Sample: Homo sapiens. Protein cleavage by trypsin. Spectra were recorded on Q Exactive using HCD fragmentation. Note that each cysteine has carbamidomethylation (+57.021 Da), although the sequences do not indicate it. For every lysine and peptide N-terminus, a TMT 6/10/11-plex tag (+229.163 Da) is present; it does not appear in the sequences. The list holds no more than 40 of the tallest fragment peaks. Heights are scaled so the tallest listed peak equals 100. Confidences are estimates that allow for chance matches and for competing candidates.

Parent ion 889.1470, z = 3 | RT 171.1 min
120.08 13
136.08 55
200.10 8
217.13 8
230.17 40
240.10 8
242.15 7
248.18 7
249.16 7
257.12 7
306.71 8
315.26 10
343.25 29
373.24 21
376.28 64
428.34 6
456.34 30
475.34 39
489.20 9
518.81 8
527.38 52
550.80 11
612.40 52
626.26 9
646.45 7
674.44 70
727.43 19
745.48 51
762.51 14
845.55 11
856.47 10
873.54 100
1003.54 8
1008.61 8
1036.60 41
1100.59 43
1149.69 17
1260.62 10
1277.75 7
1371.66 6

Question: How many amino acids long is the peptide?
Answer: 18 amino acid residues.

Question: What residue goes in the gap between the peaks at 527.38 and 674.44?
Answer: The residue mass of phenylalanine (F) is 147.07, which matches the gap of 147.06.

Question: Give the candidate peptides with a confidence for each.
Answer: LIAFAQYLQQCPFEDHVK
How sure: very high
Other candidates: none

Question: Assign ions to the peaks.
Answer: 120.08 -> Imm-F; 136.08 -> Imm-Y; 200.10 -> int(AQ); 230.17 -> whole tag; 242.15 -> int(LQ); 257.12 -> int(QQ); 306.71 -> y3++; 315.26 -> a1; 343.25 -> b1; 376.28 -> y1; 428.34 -> a2; 456.34 -> b2; 475.34 -> y2; 489.20 -> int(PFED); 527.38 -> b3; 550.80 -> y7++; 612.40 -> y3; 626.26 -> int(PFEDH); 646.45 -> a4; 674.44 -> b4; 727.43 -> y4; 745.48 -> b5; 845.55 -> a6; 856.47 -> y5; 873.54 -> b6; 1003.54 -> y6; 1008.61 -> a7; 1036.60 -> b7; 1100.59 -> y7; 1149.69 -> b8; 1260.62 -> y8; 1277.75 -> b9; 1371.66 -> y9-NH3

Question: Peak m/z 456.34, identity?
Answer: m/z: 456.34 | Ion: b2 | Description: the first 2 residues (LI), charge 1+

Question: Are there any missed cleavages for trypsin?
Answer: No, none.